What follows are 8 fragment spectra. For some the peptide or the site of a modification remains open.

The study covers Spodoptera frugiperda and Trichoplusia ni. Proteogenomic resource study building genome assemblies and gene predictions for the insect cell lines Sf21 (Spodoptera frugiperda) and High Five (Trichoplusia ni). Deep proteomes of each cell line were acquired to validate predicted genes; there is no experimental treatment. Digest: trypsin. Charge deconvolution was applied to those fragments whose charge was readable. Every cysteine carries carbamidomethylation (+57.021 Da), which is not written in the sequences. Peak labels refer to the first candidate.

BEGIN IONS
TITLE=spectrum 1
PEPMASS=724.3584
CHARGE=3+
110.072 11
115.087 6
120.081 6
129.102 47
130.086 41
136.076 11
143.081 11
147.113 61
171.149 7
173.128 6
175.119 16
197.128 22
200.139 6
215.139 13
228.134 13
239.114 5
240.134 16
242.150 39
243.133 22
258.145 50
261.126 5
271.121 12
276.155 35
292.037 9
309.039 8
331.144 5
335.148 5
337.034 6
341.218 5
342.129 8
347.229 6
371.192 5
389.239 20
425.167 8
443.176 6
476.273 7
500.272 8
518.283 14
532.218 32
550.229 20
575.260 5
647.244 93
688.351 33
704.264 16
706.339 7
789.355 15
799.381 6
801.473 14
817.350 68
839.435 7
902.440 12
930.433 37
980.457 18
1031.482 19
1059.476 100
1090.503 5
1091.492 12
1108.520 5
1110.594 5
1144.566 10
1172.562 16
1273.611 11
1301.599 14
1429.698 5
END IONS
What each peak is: none made
Proposed sequence: unidentified

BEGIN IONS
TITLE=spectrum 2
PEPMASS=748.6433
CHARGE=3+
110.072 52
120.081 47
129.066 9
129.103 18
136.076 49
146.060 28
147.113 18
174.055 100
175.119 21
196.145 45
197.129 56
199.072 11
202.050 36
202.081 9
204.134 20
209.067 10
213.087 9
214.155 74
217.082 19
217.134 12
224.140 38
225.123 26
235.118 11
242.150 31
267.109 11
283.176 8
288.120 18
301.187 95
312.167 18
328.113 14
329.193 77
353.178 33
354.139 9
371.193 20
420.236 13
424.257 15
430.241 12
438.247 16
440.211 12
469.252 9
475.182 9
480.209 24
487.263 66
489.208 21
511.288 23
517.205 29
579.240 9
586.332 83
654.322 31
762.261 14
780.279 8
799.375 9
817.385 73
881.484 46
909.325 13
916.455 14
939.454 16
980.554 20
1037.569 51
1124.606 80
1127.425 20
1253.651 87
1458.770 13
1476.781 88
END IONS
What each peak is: none made
Proposed sequence: unassigned

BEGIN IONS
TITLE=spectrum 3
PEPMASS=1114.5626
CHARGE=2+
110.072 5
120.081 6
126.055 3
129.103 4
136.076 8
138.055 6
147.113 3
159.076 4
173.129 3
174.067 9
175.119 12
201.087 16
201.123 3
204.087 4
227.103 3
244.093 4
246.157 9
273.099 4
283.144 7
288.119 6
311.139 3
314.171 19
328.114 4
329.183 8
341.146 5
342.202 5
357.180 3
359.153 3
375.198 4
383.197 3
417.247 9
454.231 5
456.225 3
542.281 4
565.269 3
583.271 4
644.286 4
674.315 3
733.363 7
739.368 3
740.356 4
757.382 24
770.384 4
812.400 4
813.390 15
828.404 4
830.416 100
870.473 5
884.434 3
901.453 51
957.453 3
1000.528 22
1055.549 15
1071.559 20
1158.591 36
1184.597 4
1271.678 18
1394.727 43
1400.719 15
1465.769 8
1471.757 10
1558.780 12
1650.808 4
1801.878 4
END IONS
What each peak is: none made
Proposed sequence: unassigned

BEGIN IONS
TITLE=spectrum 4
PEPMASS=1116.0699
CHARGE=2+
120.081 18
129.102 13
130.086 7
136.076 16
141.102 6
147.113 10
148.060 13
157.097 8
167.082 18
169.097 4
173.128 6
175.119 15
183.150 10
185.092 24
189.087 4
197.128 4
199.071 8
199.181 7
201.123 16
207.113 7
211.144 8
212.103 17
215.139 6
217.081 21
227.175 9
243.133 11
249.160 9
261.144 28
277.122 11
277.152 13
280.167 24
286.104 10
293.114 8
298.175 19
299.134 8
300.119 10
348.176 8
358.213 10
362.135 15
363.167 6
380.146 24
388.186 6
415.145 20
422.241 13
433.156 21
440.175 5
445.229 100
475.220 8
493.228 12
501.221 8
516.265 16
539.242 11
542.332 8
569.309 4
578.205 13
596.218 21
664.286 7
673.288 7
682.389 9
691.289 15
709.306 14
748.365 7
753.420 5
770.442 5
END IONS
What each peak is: 120.08 [immonium F], 148.06 [y1], 207.11 [a2], 243.13 [y2-H2O], 261.14 [y2], 280.17 [internal PSL-H2O], 298.18 [internal PSL], 348.18 [y3], 358.21 [internal PLF], 363.17 [b3], 422.24 [internal PNPL], 445.23 [y4], 516.27 [y5], 542.33 [internal PLFLA], 569.31 [internal PNPLF], 682.39 [internal PNPLFL], 748.37 [b7]
Proposed sequence: SFQSANLNTAPNPLFLAPSLE
Conf.: fairly high

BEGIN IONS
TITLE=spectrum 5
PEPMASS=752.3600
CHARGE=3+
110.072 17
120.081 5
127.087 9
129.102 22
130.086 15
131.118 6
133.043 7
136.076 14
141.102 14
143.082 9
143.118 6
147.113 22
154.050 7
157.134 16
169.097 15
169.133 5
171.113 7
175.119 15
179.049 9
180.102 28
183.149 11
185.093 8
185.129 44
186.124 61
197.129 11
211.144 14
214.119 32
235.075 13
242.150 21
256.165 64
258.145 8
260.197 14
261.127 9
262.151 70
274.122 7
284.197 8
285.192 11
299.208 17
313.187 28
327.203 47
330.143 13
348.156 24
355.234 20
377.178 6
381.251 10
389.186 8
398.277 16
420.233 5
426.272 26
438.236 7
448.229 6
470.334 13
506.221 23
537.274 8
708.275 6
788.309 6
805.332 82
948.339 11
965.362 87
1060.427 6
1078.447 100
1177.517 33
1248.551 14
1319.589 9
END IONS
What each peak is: none made
Proposed sequence: no peptide assigned

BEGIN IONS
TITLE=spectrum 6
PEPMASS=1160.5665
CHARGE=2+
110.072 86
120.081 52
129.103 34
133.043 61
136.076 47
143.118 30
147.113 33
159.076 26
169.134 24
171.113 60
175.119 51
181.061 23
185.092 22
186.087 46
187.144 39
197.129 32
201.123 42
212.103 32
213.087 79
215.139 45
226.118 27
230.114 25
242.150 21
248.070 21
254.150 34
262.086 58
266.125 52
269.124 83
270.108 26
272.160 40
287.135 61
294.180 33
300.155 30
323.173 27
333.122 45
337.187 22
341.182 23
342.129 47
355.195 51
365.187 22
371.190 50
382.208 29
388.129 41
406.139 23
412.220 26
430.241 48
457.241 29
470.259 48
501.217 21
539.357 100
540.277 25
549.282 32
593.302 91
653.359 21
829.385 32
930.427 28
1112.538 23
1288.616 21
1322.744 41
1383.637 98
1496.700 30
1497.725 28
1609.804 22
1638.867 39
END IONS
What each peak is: none made
Proposed sequence: no confident match

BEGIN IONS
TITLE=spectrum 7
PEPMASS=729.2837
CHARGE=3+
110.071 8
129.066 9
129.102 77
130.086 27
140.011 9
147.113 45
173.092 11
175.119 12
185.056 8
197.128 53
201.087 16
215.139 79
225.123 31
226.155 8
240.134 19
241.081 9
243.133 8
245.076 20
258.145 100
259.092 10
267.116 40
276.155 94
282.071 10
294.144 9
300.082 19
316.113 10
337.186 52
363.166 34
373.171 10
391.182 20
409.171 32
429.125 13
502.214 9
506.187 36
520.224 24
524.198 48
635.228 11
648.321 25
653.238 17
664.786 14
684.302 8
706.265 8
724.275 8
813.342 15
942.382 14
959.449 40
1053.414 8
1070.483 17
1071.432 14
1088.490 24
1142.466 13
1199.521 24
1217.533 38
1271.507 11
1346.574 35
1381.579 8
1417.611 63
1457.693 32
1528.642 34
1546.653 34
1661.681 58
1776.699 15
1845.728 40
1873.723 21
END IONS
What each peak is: none made
Proposed sequence: unassigned

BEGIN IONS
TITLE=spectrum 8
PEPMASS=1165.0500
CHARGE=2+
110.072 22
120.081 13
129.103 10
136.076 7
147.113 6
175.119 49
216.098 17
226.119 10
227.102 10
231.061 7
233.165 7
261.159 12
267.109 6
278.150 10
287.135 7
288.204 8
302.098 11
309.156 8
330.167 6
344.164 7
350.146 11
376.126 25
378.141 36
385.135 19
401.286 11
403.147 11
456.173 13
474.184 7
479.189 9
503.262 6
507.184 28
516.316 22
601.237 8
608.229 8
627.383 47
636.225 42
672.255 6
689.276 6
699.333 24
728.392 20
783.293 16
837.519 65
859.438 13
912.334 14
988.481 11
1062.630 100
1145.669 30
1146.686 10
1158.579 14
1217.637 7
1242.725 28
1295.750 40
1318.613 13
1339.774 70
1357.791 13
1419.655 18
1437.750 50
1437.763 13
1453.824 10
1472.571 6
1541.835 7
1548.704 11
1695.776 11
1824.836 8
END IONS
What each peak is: none made
Proposed sequence: not identified